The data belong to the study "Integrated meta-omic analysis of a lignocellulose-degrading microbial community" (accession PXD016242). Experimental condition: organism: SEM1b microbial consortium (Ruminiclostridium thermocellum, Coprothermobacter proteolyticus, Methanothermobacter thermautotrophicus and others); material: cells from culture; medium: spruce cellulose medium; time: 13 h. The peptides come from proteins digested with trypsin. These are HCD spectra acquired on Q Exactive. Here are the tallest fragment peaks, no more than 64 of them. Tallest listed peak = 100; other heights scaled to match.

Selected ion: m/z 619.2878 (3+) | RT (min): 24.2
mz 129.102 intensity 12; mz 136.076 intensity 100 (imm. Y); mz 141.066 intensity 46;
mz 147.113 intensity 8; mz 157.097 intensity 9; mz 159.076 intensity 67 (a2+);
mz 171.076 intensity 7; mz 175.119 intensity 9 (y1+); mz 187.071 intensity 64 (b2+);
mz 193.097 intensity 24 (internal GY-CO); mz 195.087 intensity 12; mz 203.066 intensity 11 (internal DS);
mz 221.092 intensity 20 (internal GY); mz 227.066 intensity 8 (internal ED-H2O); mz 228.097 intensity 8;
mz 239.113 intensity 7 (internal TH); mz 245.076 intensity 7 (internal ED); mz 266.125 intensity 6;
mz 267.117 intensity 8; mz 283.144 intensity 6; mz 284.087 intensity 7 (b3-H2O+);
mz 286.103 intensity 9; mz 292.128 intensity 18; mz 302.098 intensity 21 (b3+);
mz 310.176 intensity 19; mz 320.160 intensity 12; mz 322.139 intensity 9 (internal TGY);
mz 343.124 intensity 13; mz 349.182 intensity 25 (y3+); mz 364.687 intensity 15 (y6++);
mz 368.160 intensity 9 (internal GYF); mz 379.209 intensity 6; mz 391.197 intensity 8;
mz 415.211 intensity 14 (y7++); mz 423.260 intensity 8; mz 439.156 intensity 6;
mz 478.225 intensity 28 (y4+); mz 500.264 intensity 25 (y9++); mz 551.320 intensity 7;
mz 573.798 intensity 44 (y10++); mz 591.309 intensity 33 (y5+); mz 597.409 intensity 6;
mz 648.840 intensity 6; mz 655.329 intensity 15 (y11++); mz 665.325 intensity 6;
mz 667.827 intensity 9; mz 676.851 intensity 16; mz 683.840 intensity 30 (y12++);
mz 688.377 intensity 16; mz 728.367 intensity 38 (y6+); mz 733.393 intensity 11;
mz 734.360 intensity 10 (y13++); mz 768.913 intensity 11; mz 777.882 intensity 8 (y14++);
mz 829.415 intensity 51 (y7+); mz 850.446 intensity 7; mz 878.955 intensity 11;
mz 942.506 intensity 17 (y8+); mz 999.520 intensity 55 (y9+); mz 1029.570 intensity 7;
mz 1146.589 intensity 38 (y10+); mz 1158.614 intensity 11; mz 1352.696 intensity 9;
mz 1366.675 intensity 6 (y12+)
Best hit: GEDSTGYFGLTHLESSR, 0.99
Modified residues: none; Molecular formula: C79H118N22O30; Calculated monoisotopic mass: 1854.8384 Da; Error: +1.7 ppm; Share of listed intensity explained: 70%; Backbone bonds with an ion: 14 of 16; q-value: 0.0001; Order taken from the database: G1-E2